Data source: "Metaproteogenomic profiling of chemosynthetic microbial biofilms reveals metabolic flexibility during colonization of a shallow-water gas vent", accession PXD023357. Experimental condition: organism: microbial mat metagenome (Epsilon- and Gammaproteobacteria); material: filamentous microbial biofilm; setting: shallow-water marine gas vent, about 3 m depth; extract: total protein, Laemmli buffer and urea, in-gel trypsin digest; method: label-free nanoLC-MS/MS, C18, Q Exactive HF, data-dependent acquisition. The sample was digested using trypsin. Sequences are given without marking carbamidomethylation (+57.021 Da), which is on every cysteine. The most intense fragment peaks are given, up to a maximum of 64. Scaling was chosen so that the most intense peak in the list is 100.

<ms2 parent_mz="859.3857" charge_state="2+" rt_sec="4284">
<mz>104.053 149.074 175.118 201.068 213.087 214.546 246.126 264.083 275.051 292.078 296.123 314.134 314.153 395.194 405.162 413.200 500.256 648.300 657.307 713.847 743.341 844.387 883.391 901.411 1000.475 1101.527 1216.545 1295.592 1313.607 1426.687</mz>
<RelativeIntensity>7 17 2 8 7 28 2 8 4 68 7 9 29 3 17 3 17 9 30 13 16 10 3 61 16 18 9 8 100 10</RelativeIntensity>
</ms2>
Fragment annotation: 175.118 = y1 +R, 500.256 = y4 +SHT, 743.341 = y7 +GAD, 844.387 = y8 +T, 901.411 = y9 +G, 1000.475 = y10 +V, 1101.527 = y11 +T, 1216.545 = y12 +D, 1313.607 = y13 +P, 657.307 = y13++, 1426.687 = y14 +L, 713.847 = y14++, 292.078 = b2 +MC, 405.162 = b3 +L, 883.391 = y9-H2O, 1295.592 = y13-H2O, 648.300 = y13-H2O++, 264.083 = a2, 213.087 = internal PD, 296.123 = internal PDT-H2O, 314.134 = internal PDT, 413.200 = internal PDTV, 104.053 = imm M
Leading candidate: MCLPDTVGTGADSHTR
Confidence: very high
Close rivals: nothing close
PTMs: only the fixed ones | Monoisotopic mass: 1716.7560 Da | Precursor error: +0.5 ppm | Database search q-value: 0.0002